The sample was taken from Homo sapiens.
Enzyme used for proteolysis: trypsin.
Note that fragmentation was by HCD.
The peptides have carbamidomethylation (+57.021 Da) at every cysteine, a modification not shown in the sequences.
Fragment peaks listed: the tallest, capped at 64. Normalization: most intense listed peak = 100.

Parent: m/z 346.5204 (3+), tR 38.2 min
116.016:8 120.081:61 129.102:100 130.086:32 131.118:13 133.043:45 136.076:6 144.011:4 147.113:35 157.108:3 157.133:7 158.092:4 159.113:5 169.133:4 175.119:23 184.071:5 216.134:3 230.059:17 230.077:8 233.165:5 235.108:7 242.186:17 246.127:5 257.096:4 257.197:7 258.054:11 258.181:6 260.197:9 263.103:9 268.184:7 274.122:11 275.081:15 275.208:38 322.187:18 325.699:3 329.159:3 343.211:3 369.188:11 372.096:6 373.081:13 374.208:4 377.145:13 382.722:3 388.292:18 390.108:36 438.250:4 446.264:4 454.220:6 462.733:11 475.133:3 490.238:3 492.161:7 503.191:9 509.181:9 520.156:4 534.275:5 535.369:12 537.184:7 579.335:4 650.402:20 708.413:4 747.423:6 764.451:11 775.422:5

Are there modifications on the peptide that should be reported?
The answer is no.

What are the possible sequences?
LCNDFLKK (high)

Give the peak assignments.
y1-H2O (129.102); imm. F (120.081); imm. C(cam) (133.043); y2 (275.208); internal CND (390.108); y1 (147.113); y1-NH3 (130.086); y3 (388.292); internal NDF (377.145); y7^2 (462.733); b2 (274.122); b4 (503.191); y2-H2O (257.197); y4^2 (268.184); y2-NH3 (258.181); y7-NH3^2 (454.220); a2 (246.127); y6-NH3^2 (374.208); y6^2 (382.722); y5^2 (325.699)

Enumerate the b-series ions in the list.
b2 and b4.

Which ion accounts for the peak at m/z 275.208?
Ion: y2. m/z: 275.208. Corresponds to the last 2 residues (KK), charge 1+.

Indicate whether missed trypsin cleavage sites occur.
Missed after K7; count 1.

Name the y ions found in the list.
y1, y2, y3, y4, y5, y6 and y7.